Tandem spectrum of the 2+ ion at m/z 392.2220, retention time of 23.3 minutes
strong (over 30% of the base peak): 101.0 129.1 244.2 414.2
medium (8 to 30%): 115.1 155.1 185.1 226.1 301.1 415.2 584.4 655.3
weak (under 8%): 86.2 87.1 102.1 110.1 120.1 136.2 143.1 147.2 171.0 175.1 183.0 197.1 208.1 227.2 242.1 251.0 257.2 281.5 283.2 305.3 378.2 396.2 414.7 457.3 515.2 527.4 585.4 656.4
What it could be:
1) QQLGLPQ | 70%
2) AAGKDPPK | 5%
More than one peptide fits the precursor and some of the fragments.
Peak labels for the leading candidate: y4 at 414.2 | a1 at 101.0 | y1-H2O at 129.1 | y2 at 244.2 | y6 at 655.3 | y2-H2O at 226.1 | y5 at 527.4 | imm. L/I at 86.2 | y6 13C at 656.4 | y1 at 147.2 | b2 at 257.2

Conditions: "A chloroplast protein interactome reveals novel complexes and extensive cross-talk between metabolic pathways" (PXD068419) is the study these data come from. This sample is of Chlamydomonas reinhardtii origin. Recorded for this sample: material: cells; genotype: expressing Venus-3xFLAG-tagged chloroplast protein; treatment: anti-FLAG affinity purification; medium: TP medium, air bubbling, 150 umol photons m-2 s-1 light; extract: FLAG pull-down eluate, in-gel tryptic digest. Digestion of the proteins employed trypsin. Source instrument: Orbitrap Fusion Lumos. Fragments were measured at unit resolution, so match them within 0.5 m/z.